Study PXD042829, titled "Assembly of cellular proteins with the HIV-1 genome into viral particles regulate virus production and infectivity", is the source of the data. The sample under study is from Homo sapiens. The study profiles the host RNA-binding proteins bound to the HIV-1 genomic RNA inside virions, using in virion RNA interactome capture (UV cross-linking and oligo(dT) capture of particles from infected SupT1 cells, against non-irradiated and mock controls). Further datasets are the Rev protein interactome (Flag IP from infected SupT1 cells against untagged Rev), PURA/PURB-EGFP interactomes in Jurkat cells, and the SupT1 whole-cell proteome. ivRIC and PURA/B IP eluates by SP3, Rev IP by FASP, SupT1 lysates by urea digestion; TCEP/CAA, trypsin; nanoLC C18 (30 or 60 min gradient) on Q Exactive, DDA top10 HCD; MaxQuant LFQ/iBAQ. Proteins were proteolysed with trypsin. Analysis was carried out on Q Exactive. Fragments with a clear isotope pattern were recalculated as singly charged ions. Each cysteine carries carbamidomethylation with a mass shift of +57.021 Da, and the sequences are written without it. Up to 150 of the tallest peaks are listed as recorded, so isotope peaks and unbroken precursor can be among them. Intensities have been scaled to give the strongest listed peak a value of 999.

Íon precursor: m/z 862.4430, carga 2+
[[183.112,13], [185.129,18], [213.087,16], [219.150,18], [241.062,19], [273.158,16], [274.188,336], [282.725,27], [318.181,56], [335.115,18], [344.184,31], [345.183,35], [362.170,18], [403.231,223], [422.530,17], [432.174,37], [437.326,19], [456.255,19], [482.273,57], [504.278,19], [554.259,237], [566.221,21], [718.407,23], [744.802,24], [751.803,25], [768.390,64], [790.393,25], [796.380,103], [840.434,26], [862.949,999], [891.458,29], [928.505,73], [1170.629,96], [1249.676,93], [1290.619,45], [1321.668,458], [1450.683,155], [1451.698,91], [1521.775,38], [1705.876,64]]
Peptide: FVANGIESSIRM(+15.99)EVR [0.55]
Measured neutral mass: 1722.871 Da
Fragment assignments:
y2: 274.188
y3: 403.231
b3: 318.181
b12: 1321.668
b13: 1450.683
a2: 219.150
b13 M+1: 1451.698